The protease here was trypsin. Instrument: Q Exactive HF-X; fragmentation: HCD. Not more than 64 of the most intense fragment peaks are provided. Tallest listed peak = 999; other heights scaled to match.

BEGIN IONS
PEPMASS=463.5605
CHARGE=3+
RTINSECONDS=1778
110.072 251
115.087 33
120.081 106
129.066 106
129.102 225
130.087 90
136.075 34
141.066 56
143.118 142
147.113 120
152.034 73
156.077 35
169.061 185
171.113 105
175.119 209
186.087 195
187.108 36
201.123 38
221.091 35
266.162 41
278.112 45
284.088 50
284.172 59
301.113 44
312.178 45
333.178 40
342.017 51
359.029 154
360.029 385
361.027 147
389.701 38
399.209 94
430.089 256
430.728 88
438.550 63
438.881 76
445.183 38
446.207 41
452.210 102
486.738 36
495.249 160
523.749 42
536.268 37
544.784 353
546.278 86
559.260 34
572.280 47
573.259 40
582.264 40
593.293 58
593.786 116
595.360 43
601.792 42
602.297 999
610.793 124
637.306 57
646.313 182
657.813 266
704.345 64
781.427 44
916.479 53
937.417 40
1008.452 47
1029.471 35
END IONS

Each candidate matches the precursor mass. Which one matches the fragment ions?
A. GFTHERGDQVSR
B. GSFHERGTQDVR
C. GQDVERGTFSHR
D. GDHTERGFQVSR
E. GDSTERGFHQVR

Choice C (GQDVERGTFSHR). Per candidate, the matched b and y ions number 1 for A, 1 for B, 11 for C, 1 for D and 1 for E.

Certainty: 99%
Assignments: 175.119 = y1, 312.178 = y2, 399.209 = y3, 546.278 = y4, 704.345 = y6, 430.728 = y7++, 495.249 = y8++, 544.784 = y9++, 602.297 = y10++, 186.087 = b2, 301.113 = b3, 536.268 = y9-NH3++, 593.293 = y10-H2O++, 593.786 = y10-NH3++, 657.813 = y11-NH3++, 169.061 = b2-NH3, 284.088 = b3-NH3, 110.072 = imm H, 120.081 = imm F